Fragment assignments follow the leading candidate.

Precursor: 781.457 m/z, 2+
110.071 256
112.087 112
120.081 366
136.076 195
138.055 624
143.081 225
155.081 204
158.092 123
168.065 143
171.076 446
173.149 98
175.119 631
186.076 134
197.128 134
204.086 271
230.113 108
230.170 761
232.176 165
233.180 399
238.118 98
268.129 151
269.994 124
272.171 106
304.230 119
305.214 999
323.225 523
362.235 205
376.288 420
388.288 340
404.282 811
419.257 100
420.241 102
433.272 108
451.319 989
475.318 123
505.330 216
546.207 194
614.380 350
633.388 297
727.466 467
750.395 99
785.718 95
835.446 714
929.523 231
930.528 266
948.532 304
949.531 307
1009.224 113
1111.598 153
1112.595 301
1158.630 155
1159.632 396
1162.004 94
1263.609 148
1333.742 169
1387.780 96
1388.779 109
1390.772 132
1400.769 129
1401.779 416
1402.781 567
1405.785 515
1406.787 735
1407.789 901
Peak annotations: 451.319 is y1 +K[TMTpro], 614.380 is y2 +Y, 727.466 is y3 +L, 929.523 is y5 +SD, 1158.630 is y7 +TQ, 404.282 is b1 +[TMTpro]-V, 505.330 is b2 +T, 633.388 is b3 +Q, 835.446 is b5 +SD, 948.532 is b6 +L, 1111.598 is b7 +Y, 930.528 is b6-H2O, 376.288 is a1, 136.076 is imm Y, 305.214 is tag ion, 949.531 is b6 13C
Possible sequences: {"[TMTpro]-VTQSDLYK[TMTpro]": "99%"}
Matched intensity: 35% | Backbone bonds with an ion: 6 of 7 | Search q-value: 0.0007 | Source protein: Tumor protein D54 (TPD52L2, O43399) | Location: 120-127 | Stretches of unproven order: S4-D5

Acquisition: The sample comes from Homo sapiens. Protein cleavage by trypsin. Mass spectrometer: Orbitrap Exploris 480. Fragmentation method: HCD.